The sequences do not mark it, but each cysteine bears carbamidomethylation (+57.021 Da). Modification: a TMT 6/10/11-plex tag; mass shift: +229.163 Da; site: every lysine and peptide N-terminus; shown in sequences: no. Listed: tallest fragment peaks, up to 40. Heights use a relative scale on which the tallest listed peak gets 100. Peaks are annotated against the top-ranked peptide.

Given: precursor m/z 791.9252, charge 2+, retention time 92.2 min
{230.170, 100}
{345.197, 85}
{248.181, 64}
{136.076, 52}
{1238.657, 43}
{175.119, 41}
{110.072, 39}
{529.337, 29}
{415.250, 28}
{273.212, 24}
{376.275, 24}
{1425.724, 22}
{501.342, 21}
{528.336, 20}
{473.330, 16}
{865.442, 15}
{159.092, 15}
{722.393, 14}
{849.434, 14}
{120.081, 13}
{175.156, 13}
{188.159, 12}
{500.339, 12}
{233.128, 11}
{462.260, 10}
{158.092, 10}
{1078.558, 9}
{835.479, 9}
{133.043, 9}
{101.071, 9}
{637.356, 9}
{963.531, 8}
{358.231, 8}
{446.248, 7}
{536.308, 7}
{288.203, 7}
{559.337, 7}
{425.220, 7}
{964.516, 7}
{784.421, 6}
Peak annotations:
m/z 175.12: y1 +R
m/z 288.20: y2 +L
m/z 1238.66: y10
m/z 345.20: b1 +N[Deamidated]
m/z 446.25: b2 +T
m/z 722.39: b4 +LY
m/z 835.48: b5 +L
m/z 963.53: b6 +Q
m/z 158.09: y1-NH3
m/z 101.07: imm(Q)
m/z 136.08: imm(Y)
m/z 230.17: intact tag
Peptide matches:
1. N[Deamidated]TLYLQMNSLR, 0.99
PTMs: deamidation on N1
Chemical formula: C66[13C]4H116N17[15N]O21S
Mass error: -1.8 ppm
Cleavages seen: 7 of 10
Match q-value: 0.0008

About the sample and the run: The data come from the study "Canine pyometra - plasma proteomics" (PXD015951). Sample species: Canis lupus familiaris. The enzyme used for digestion was trypsin. Data were collected on Q Exactive Plus.